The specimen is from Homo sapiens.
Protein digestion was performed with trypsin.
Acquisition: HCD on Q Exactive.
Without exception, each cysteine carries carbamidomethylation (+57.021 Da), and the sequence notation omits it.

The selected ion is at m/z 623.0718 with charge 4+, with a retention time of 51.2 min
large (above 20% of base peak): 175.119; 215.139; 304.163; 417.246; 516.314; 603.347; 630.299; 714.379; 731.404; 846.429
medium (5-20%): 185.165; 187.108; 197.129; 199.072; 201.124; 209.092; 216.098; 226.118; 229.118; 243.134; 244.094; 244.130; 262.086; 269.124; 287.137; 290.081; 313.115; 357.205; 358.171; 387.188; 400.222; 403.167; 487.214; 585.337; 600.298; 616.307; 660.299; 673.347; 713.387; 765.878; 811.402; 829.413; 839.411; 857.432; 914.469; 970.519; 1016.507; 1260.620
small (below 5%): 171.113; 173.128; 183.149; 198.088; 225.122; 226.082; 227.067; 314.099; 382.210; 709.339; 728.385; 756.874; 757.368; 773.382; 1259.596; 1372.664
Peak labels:
| m/z | ion |
|---|---|
| 175.119 | y1+ |
| 304.163 | y2+ |
| 417.246 | y3+ |
| 516.314 | y4+ |
| 603.347 | y5+ |
| 731.404 | y6+ |
| 846.429 | y7+ |
| 244.130 | b2+ |
| 358.171 | b3+ |
| 487.214 | b4+ |
| 600.298 | b5+ |
| 728.385 | b6+ |
| 857.432 | b7+ |
| 970.519 | b8+ |
| 1259.596 | b10+ |
| 630.299 | b10++ |
| 1372.664 | b11+ |
| 765.878 | b13++ |
| 287.137 | y2-NH3+ |
| 400.222 | y3-NH3+ |
| 585.337 | y5-H2O+ |
| 713.387 | y6-H2O+ |
| 714.379 | y6-NH3+ |
| 357.205 | y6-H2O++ |
| 829.413 | y7-NH3+ |
| 226.118 | b2-H2O+ |
| 756.874 | b13-H2O++ |
| 757.368 | b13-NH3++ |
| 171.113 | GI internal |
| 187.108 | SV internal |
| 197.129 | LT-H2O internal |
| 198.088 | QS-H2O internal |
| 201.124 | ID-CO internal |
| 215.139 | LT internal |
| 216.098 | QS internal |
| 225.122 | EL-H2O internal |
| 226.082 | NE-H2O internal |
| 229.118 | ID internal |
| 243.134 | EL internal |
| 244.094 | NE internal |
| 262.086 | CE-CO internal |
| 290.081 | CE internal |
| 387.188 | TGID internal |
| 403.167 | EIC internal |
Candidate sequences: {"DKNELKEICELTGIDQSVLER": 0.99}
Mods: only the fixed ones | Calculated mass: 2488.2479 Da | Bonds covered: 17 of 20 | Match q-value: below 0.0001 | From protein: Unconventional myosin-Ib (MYO1B, O43795) | Location: 302-322 | Stretches of unproven order: D1-K2, C9-E10, T12-G13